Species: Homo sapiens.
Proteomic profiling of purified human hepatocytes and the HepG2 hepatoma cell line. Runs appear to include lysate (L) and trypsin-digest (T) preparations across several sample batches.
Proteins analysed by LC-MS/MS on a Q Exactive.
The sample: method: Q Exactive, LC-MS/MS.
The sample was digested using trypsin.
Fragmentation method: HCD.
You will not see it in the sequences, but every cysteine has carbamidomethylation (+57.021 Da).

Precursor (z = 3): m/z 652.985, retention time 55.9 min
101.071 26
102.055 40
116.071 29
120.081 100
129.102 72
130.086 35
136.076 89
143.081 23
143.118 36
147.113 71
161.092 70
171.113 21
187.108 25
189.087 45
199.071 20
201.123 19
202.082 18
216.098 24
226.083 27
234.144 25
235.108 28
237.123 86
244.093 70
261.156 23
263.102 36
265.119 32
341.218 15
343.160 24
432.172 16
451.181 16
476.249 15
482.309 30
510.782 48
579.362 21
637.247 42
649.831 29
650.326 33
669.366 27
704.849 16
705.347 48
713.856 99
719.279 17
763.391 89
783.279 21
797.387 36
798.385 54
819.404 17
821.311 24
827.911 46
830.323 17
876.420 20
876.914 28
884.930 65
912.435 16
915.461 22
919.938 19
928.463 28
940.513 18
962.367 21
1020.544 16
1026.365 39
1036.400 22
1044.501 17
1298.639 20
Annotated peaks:
y1: 147.113
y2: 234.144
y4: 476.249
y8: 1020.544
y8 2+: 510.782
y10: 1298.639
y10 2+: 649.831
y11 2+: 713.856
y12 2+: 763.391
y13 2+: 827.911
y14 2+: 884.930
b2: 189.087
b4: 432.172
b13 2+: 798.385
y1-H2O: 129.102
y1-NH3: 130.086
y11-H2O 2+: 704.849
y11-NH3 2+: 705.347
y13-NH3 2+: 819.404
y14-NH3 2+: 876.420
y15-NH3 2+: 919.938
a2: 161.092
int. SN: 202.082
int. QS: 216.098
int. NE-H2O: 226.083
int. NE: 244.093
int. NEV: 343.160
immonium Q: 101.071
immonium E: 102.055
immonium F: 120.081
immonium Y: 136.076
y14-NH3 2+ 13C: 876.914
Putative peptide: TSNEVQYDQRLFNQSK (99%)
Formula: C83H129N25O30
Share of listed intensity explained: 62%
Bonds covered: 10 of 15
Protein's organism: Homo sapiens
Order taken from the database: T1-S2, Y7-D8, Q9-F12